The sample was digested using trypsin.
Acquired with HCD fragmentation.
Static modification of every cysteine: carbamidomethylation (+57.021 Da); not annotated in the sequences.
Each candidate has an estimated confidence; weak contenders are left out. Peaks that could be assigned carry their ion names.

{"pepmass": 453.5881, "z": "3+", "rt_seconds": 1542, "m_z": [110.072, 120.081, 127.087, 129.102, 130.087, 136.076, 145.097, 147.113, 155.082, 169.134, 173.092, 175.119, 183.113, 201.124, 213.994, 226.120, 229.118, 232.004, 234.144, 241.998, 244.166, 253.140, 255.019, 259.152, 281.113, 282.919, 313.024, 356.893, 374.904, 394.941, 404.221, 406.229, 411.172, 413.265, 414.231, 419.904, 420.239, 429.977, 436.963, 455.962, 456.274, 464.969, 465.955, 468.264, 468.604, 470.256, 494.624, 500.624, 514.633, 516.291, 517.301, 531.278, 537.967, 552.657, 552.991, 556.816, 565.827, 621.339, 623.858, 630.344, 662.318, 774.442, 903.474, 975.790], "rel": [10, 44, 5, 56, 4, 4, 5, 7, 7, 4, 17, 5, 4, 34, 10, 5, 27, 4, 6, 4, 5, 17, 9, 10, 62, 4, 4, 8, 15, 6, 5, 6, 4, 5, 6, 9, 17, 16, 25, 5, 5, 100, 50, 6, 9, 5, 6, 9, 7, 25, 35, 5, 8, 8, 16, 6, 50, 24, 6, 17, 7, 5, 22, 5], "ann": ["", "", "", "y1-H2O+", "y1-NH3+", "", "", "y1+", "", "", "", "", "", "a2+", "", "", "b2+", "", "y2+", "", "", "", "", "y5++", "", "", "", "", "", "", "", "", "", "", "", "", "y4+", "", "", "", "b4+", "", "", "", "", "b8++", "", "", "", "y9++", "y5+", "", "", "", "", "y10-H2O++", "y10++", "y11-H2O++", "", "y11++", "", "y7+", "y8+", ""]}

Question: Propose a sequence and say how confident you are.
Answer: VEVKEEKPSVSK
Estimated confidence: 0.99
Alternatives: -

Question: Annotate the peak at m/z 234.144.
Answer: Peak at m/z 234.144, assigned y2+: the last 2 residues (SK), charge 1+.

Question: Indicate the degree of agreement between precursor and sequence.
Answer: The mass error is -2.1 ppm, as the calculated m/z is 453.5890.

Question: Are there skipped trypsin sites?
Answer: Total missed: 1 (after K4).

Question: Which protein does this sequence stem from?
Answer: Band 4.1-like protein 2 (EPB41L2, O43491), residues 141 to 152.